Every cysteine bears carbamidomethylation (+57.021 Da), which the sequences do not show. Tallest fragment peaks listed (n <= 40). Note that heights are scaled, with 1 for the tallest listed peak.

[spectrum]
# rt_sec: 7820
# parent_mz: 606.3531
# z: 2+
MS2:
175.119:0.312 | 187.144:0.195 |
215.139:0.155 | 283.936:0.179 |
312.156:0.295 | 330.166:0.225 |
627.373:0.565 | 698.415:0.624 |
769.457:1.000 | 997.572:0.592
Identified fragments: y1 +R at 175.119; y6 at 698.415; y7 +A at 769.457; y9 +DL at 997.572; b2 +IT at 215.139; b3 +D at 330.166; b3-H2O at 312.156; a2 at 187.144
Leading candidate: ITDLAAPELIR
ID confidence: 0.99
Modifications: none | Elemental formula: C54H94N14O17 | Monoisotopic mass: 1210.6921 Da | Precursor mass error: -0.4 ppm | Matched intensity: 82% | Bonds covered: 5 of 10 | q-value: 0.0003

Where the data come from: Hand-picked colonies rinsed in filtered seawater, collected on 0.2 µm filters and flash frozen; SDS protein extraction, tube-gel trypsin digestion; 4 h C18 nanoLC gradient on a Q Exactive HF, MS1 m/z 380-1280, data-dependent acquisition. The sample: organism: Trichodesmium; material: colonies of mixed morphology; setting: open ocean surface, subtropical Atlantic; extract: SDS protein extract, tryptic digest. The digesting enzyme was trypsin. Instrument: Q Exactive HF.